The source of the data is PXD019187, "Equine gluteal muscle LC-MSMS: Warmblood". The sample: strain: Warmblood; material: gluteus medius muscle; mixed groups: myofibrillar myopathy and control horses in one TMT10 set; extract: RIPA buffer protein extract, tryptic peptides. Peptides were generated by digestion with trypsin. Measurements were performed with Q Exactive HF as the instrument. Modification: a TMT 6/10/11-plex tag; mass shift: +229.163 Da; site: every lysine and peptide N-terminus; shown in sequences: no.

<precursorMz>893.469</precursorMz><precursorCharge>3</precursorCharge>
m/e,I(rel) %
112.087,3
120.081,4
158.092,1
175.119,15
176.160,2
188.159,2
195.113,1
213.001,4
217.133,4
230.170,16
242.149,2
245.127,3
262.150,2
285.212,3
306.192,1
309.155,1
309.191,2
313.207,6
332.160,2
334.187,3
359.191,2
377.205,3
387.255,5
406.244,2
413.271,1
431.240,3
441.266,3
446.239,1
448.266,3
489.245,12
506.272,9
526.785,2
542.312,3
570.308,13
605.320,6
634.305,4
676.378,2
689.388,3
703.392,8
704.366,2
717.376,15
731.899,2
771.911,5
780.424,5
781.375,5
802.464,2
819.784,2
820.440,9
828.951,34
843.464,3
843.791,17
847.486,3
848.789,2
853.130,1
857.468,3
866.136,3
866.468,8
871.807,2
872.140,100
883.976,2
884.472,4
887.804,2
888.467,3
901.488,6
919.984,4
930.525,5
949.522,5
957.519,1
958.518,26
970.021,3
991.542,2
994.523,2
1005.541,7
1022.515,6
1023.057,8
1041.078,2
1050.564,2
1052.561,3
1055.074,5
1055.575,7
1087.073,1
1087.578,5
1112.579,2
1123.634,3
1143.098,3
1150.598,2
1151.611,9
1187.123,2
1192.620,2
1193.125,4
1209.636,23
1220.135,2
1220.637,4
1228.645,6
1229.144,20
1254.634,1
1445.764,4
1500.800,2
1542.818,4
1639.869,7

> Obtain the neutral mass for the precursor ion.
Result 2677.385 Da; calc: (m/z − 1.00728) × 3.

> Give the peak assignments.
112.087: imm(R-NH3)
120.081: imm(F)
158.092: y1-NH3+
175.119: y1+
230.170: intact tag
245.127: y2-NH3+
262.150: y2+
309.155: int PPN
332.160: int PFS
377.205: b1+
441.266: b2-CH4SO+
448.266: int PPPR
489.245: y4-NH3+
506.272: y4+
570.308: b3-CH4SO+
634.305: b3+
676.378: y6+
717.376: b4-CH4SO+
731.899: y13++
771.911: y14-NH3++
780.424: y14++
781.375: b4+
820.440: y15-NH3++
828.951: y15++
872.140: precursor-CH4SO+++
883.976: y16-H2O++
887.804: precursor-NH3+++
901.488: y8+
949.522: y17++
958.518: b6-CH4SO+
994.523: a6+
1022.515: b6+
1023.057: y18++
1055.575: b7-CH4SO+
1087.073: b17++
1087.578: y19++
1112.579: y10+
1143.098: y20-NH3++
1151.611: y20++
1192.620: y11-NH3+
1209.636: y11+
1445.764: y13-NH3+
1542.818: y14-NH3+
1639.869: y15-NH3+

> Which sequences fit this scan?
1) M(ox)QEFLQPPPRPPNPQAVPFSR - high